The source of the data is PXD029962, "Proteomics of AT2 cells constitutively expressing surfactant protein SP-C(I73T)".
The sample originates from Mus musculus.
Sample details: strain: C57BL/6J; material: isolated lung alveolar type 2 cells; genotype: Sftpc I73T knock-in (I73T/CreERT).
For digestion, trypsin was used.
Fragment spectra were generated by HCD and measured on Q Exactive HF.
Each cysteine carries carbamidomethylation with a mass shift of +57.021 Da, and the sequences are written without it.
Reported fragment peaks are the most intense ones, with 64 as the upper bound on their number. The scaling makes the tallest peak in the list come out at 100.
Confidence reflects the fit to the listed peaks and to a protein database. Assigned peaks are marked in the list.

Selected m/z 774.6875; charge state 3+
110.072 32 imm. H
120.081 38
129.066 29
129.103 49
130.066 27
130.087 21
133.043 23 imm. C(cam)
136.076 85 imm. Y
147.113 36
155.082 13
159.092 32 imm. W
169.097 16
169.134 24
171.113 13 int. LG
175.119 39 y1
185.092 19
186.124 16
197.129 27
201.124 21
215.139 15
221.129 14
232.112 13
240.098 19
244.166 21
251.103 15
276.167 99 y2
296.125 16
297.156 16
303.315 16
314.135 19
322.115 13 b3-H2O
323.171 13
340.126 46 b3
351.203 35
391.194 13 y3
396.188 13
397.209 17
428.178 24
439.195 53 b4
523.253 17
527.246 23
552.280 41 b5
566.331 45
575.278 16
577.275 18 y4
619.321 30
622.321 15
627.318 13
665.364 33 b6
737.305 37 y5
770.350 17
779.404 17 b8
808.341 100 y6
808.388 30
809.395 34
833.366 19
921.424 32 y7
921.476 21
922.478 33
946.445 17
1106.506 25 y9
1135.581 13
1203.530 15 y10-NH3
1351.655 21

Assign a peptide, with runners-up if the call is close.
DSHVLLGGCYNGQIACWDTR
Reliability: secure
Apparently also in the isolation window: VPSENVLGEVGDGFK (2+, m/z 773.89): y1 147.113, b2 197.129, y3 351.203, y5 523.253, b5 527.246, y6 622.321, y8 808.388, y9 921.476